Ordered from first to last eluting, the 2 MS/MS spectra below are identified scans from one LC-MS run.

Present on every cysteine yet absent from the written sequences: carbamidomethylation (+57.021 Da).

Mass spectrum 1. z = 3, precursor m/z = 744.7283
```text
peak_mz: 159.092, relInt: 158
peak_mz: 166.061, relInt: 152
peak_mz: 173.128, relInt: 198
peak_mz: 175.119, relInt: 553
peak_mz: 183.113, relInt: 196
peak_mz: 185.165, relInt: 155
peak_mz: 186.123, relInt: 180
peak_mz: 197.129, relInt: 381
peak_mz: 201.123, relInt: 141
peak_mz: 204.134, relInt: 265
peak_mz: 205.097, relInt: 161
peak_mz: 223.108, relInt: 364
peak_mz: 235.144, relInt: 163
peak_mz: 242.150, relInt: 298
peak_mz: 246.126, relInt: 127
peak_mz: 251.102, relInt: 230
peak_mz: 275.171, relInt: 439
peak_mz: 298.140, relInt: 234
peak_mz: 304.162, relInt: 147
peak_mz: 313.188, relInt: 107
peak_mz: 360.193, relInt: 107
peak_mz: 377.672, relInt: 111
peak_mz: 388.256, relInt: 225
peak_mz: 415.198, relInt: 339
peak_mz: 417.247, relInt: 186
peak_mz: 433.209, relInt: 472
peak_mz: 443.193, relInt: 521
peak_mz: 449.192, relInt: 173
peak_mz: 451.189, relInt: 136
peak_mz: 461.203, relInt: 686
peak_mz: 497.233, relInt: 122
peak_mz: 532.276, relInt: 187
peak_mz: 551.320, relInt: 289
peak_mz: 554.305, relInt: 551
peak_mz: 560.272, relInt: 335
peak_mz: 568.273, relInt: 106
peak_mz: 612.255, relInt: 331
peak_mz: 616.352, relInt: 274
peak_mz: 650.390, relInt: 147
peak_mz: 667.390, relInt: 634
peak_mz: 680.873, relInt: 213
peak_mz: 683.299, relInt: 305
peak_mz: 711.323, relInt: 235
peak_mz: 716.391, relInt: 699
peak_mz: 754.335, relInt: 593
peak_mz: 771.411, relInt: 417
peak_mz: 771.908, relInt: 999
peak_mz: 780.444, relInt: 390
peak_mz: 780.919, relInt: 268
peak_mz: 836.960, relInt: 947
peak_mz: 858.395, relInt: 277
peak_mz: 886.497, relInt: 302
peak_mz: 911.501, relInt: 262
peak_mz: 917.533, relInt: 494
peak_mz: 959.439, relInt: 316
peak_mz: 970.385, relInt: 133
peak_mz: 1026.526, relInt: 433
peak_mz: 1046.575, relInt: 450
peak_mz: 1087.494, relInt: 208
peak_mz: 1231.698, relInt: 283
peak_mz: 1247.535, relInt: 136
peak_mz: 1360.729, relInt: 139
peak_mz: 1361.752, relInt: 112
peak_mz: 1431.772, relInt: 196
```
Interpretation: [Gln->pyro-Glu]-QVSYVIQAEGKEHIIHLER (99%)
Precursor mass error: -3.0 ppm
Explained intensity: 58%
Bonds covered: 13 of 18
Peak annotations:
175.119 y(1)
304.162 y(2)
417.247 y(3)
554.305 y(4)
667.390 y(5)
917.533 y(7)
1046.575 y(8)
1231.698 y(10)
616.352 y(10)(2+)
1360.729 y(11)
680.873 y(11)(2+)
1431.772 y(12)
716.391 y(12)(2+)
836.960 y(14)(2+)
886.497 y(15)(2+)
298.140 b(3)
461.203 b(4)
560.272 b(5)
771.411 y(13)-H2O(2+)
771.908 y(13)-NH3(2+)
443.193 b(4)-H2O
183.113 a(2)
433.209 a(4)
532.276 a(5)
186.123 internal GK
223.108 internal SY-CO
242.150 internal IQ
251.102 internal SY
313.188 internal IQA

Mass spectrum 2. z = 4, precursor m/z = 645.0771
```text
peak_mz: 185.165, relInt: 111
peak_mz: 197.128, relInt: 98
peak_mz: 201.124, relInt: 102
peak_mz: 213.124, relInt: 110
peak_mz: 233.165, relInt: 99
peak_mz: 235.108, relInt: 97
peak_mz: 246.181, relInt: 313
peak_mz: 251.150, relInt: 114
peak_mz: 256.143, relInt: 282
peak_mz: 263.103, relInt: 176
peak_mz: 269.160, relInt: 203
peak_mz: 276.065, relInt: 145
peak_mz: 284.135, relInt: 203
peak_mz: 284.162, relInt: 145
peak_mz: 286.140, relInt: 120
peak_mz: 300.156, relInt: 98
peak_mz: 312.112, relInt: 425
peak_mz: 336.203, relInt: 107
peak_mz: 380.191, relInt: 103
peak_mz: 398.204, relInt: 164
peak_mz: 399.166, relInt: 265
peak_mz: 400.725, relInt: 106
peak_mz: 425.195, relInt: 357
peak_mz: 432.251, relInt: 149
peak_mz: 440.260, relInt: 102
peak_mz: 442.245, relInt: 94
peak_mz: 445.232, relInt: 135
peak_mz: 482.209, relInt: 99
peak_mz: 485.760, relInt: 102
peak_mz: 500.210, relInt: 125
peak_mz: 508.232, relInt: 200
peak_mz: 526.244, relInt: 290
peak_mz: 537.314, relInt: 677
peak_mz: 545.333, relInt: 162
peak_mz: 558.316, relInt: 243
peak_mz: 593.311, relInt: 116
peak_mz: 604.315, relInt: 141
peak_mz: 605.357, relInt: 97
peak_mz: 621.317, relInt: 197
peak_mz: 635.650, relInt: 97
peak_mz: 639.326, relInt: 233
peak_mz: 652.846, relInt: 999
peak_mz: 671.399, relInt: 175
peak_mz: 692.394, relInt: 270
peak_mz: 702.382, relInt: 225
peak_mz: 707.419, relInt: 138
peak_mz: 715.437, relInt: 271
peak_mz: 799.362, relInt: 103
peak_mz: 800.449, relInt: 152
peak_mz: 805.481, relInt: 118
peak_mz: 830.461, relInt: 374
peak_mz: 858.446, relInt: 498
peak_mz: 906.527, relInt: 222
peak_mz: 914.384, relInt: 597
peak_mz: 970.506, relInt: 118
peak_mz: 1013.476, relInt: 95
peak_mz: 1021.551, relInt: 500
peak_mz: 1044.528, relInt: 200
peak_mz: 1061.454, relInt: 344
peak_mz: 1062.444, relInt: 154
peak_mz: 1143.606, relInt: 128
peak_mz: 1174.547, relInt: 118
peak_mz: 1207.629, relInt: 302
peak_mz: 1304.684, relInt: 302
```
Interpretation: [Carbamyl]-MHITLCDFIVPWDTLSTTQKK (99%)
Precursor mass error: +1.0 ppm
Explained intensity: 54%
Bonds covered: 15 of 20
Peak annotations:
605.357 y(5)
692.394 y(6)
805.481 y(7)
269.160 y(7)(3+)
906.527 y(8)
1021.551 y(9)
1207.629 y(10)
604.315 y(10)(2+)
1304.684 y(11)
652.846 y(11)(2+)
702.382 y(12)(2+)
312.112 b(2)
425.195 b(3)
526.244 b(4)
639.326 b(5)
799.362 b(6)
914.384 b(7)
1061.454 b(8)
1174.547 b(9)
508.232 b(4)-H2O
621.317 b(5)-H2O
197.128 internal VP
201.124 internal LS
235.108 internal DF-CO
251.150 internal HI
263.103 internal DF
276.065 internal CD
399.166 internal PWD
500.210 internal PWDT

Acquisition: The sample material stems from Homo sapiens. Recorded for this sample: strain: primary adipose-derived stem cells; medium: StemPro E8 serum- and albumin-free medium; time: 24 h preconditioning; method: nanoUPLC C18 reversed phase, Q Exactive Plus, positive mode, label-free. Digest: trypsin. Acquired with HCD fragmentation.